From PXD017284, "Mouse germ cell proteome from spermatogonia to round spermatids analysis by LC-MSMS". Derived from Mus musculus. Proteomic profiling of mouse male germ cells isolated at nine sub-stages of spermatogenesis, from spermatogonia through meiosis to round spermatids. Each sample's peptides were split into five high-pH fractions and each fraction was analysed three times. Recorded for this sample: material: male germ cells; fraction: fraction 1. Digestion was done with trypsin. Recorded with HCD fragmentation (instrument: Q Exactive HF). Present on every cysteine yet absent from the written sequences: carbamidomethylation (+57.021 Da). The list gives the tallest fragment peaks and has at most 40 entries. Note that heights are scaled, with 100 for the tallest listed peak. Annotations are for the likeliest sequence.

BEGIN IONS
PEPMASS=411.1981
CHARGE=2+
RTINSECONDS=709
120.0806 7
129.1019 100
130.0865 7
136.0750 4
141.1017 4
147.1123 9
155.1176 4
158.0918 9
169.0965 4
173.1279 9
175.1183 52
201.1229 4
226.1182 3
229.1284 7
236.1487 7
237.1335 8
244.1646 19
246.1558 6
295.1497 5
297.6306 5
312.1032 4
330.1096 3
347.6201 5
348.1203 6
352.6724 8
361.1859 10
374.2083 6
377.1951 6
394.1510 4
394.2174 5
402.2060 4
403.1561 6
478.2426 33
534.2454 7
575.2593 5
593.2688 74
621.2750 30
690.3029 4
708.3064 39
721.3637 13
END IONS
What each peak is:
- 175.1183: y1 +R
- 246.1558: y2 +A
- 534.2454: y4 +CQ
- 621.2750: y5 +S
- 708.3064: y6 +S
- 201.1229: b2 +LS
- 158.0918: y1-NH3
- 229.1284: y2-NH3
- 690.3029: y6-H2O
- 173.1279: a2
Putative peptide: LSSCQAR
Estimated confidence: confident, 99%
Modifications: only the fixed ones
Precursor mass error: -5.5 ppm
Share of listed intensity explained: 31%
Bond coverage: 5 of 6
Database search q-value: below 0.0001
Taxon: Mus musculus